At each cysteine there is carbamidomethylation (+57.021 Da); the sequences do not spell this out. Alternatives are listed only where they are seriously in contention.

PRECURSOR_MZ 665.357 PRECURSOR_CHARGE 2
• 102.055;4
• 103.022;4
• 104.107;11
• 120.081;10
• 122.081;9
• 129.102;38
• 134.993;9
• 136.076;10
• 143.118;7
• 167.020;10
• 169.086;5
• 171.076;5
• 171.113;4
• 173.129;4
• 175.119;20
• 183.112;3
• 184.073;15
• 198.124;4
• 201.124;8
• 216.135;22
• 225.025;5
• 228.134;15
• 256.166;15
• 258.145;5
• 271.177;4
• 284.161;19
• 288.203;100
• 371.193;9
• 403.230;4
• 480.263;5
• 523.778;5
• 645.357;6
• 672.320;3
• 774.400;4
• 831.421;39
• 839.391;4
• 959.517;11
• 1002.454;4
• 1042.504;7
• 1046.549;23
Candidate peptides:
1) (ac)-AGLSKGEIEDIR: 0.99
Calculated monoisotopic mass: 1328.6936 Da; Share of listed intensity explained: 69%; Backbone bonds with an ion: 9 of 11; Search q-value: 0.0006; Neutral mass: 1328.699 Da; Order not fixed by the main ion series: A1-G2, I8-E9
Fragment annotation:
  288.203 y2
  831.421 y7
  1046.549 y9
  216.135 int(SK)
  175.119 y1
  284.161 b3
  256.166 a3
  959.517 y8
  371.193 b4
  201.124 int(LS)
  143.118 int(GL-CO)
  1042.504 b10
  645.357 y5
  258.145 int(GLS)
  523.778 y9²⁺
  171.076 b2
  480.263 y8²⁺
  173.129 int(LS-CO)
  198.124 int(SK-H2O)
  403.230 y3
  171.113 int(GL)
  774.400 y6
  271.177 y2-NH3
  102.055 immonium E
  183.112 int(LS-H2O)

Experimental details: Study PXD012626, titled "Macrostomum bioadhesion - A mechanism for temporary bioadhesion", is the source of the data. The sample material stems from Macrostomum lignano. The sample: strain: DV1. Peptides were generated by digestion with trypsin. MS instrument: Q Exactive | fragmentation: HCD.